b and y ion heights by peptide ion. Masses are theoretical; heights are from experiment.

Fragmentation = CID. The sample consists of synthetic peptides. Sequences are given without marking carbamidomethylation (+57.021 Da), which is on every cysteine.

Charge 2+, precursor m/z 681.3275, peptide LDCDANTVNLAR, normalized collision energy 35
(229.118, 26) b2
(246.156, 154) y2
(359.240, 166) y3
(389.149, 128) b3
(473.283, 999) y4
(504.176, 154) b4
(567.272, 781) y10^2
(572.352, 423) y5
(575.213, 256) b5
(624.786, 90) y11^2
(673.399, 717) y6
(689.256, 51) b6
(787.442, 512) y7
(790.304, 102) b7
(858.479, 282) y8
(889.372, 192) b8
(973.506, 307) y9
(1003.415, 64) b9
(1116.499, 128) b10
(1133.537, 102) y10
(1187.536, 102) b11

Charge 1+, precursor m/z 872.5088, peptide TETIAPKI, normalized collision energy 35
(260.197, 50) y2
(332.145, 40) b3
(357.250, 999) y3
(428.287, 220) y4
(445.229, 10) b4
(516.266, 100) b5
(541.371, 80) y5
(613.319, 30) b6
(642.419, 350) y6
(741.414, 90) b7

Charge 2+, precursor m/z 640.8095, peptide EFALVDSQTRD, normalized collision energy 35
(277.118, 60) b2
(290.146, 70) y2
(348.155, 120) b3
(361.159, 20) y6^2
(391.194, 160) y3
(410.693, 20) y7^2
(461.239, 150) b4
(467.235, 80) y8^2
(502.754, 80) y9^2
(519.252, 80) y4
(560.308, 360) b5
(574.291, 789) b10^2
(576.288, 80) y10^2
(606.284, 220) y5
(675.335, 50) b6
(721.311, 999) y6
(762.367, 30) b7
(820.380, 819) y7
(890.425, 60) b8
(933.464, 200) y8
(991.473, 50) b9
(1004.501, 190) y9

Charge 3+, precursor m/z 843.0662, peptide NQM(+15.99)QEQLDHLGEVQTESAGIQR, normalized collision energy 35
(243.109, 16) b2
(303.178, 113) y2
(380.701, 32) y7^2
(390.144, 48) b3
(416.262, 64) y3
(431.225, 16) y8^2
(473.283, 516) y4
(495.254, 64) y9^2
(518.203, 81) b4
(544.320, 290) y5
(570.741, 64) b9^2
(609.310, 48) y11^2
(627.283, 145) b10^2
(631.352, 644) y6
(647.245, 145) b5
(655.793, 97) b11^2
(694.362, 97) y13^2
(720.315, 660) b12^2
(760.395, 677) y7
(762.892, 290) y14^2
(769.849, 806) b13^2
(775.304, 129) b6
(820.405, 403) y15^2
(833.878, 822) b14^2
(861.442, 999) y8
(876.947, 290) y16^2
(884.402, 306) b15^2
(888.388, 97) b7
(940.977, 274) y17^2
(948.923, 338) b16^2
(989.501, 741) y9
(992.439, 242) b17^2
(1003.415, 113) b8
(1005.498, 290) y18^2
(1027.958, 387) b18^2
(1056.469, 177) b19^2
(1069.527, 338) y19^2
(1088.569, 306) y10
(1113.011, 145) b20^2
(1140.474, 81) b9
(1143.045, 902) y20^2
(1177.040, 193) b21^2
(1207.074, 32) y21^2
(1217.612, 64) y11
(1253.558, 48) b10
(1274.634, 161) y12
(1310.579, 32) b11
(1387.718, 32) y13
(1439.622, 81) b12
(1538.690, 113) b13

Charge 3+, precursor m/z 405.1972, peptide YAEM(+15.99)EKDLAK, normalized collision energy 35
(147.113, 60) y1
(166.121, 20) y3^2
(218.150, 40) y2
(235.108, 160) b2
(287.682, 20) y5^2
(331.234, 110) y3
(352.203, 10) y6^2
(425.721, 80) y7^2
(442.179, 70) b7^2
(446.261, 40) y4
(490.242, 879) y8^2
(498.721, 30) b8^2
(511.186, 20) b4
(525.760, 999) y9^2
(534.239, 30) b9^2

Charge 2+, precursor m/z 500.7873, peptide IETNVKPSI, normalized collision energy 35
(219.134, 10) y2
(243.134, 400) b2
(316.187, 200) y3
(344.182, 80) b3
(379.724, 80) y7^2
(435.240, 20) b8^2
(444.282, 410) y4
(458.225, 30) b4
(543.350, 90) y5
(557.293, 230) b5
(657.393, 130) y6
(685.388, 80) b6
(758.441, 999) y7
(869.473, 40) b8
(887.483, 50) y8

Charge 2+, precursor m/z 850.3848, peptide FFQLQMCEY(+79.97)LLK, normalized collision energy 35
(260.197, 30) y2
(295.144, 120) b2
(373.281, 20) y3
(423.203, 280) b3
(453.196, 30) y6^2
(518.716, 70) y7^2
(536.287, 270) b4
(582.745, 40) y8^2
(616.311, 210) y4
(639.287, 20) y9^2
(664.345, 340) b5
(703.316, 340) y10^2
(745.353, 160) y5
(776.851, 270) y11^2
(795.386, 370) b6
(905.384, 549) y6
(955.416, 60) b7
(1036.424, 999) y7
(1084.459, 140) b8
(1164.483, 210) y8
(1277.567, 609) y9
(1327.489, 140) b9
(1405.625, 40) y10
(1440.573, 200) b10
(1552.694, 60) y11
(1553.657, 190) b11

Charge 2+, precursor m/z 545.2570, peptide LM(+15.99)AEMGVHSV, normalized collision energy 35
(205.118, 30) y2
(261.127, 220) b2
(332.164, 100) b3
(342.177, 210) y3
(441.246, 20) y4
(443.202, 160) b8^2
(461.206, 110) b4
(486.717, 200) b9^2
(488.715, 110) y9^2
(498.267, 230) y5
(592.247, 70) b5
(629.308, 200) y6
(649.268, 20) b6
(748.337, 120) b7
(758.350, 160) y7
(829.387, 999) y8
(885.396, 60) b8
(976.423, 30) y9

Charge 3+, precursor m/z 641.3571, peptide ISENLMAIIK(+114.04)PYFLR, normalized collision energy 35
(201.123, 50) b2
(288.203, 20) y2
(348.197, 150) y5^2
(435.271, 40) y3
(444.209, 40) b4
(469.266, 719) y6^2
(525.808, 430) y7^2
(557.293, 120) b5
(582.350, 220) y8^2
(598.335, 80) y4
(614.342, 80) b10^2
(617.869, 140) y9^2
(683.389, 190) y10^2
(688.333, 40) b6
(695.388, 999) y5
(739.931, 70) y11^2
(744.400, 10) b12^2
(759.371, 100) b7
(796.953, 140) y12^2
(861.474, 390) y13^2
(872.455, 150) b8
(874.476, 30) b14^2
(904.990, 799) y14^2
(937.525, 150) y6
(985.539, 80) b9
(1050.609, 60) y7
(1163.693, 20) y8
(1227.677, 40) b10
(1234.731, 10) y9

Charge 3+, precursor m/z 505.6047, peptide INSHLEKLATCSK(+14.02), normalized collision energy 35
(228.134, 90) b2
(248.160, 30) y2
(255.123, 10) y4^2
(315.166, 20) b3
(347.680, 50) b6^2
(408.191, 70) y3
(411.727, 190) b7^2
(452.225, 60) b4
(468.269, 509) b8^2
(475.752, 90) y8^2
(509.239, 50) y4
(532.294, 120) y9^2
(554.311, 30) b10^2
(565.309, 40) b5
(580.276, 340) y5
(600.824, 230) y10^2
(634.327, 70) b11^2
(644.340, 999) y11^2
(677.843, 20) b12^2
(693.360, 220) y6
(694.352, 140) b6
(701.361, 539) y12^2
(821.455, 20) y7
(822.447, 110) b7
(950.498, 20) y8

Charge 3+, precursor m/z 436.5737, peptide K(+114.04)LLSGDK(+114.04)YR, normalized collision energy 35
(175.119, 180) y1
(235.160, 30) b3^2
(278.676, 40) b4^2
(290.664, 609) y3^2
(338.182, 999) y2
(348.177, 260) y4^2
(356.229, 500) b2
(364.701, 70) b6^2
(376.688, 529) y5^2
(420.204, 829) y6^2
(469.313, 529) b3
(476.746, 929) y7^2
(485.769, 480) b7^2
(533.288, 90) y8^2
(556.345, 200) b4
(567.301, 110) b8^2
(580.320, 320) y3
(613.367, 130) b5
(695.347, 130) y4
(728.394, 220) b6
(752.369, 160) y5
(839.401, 190) y6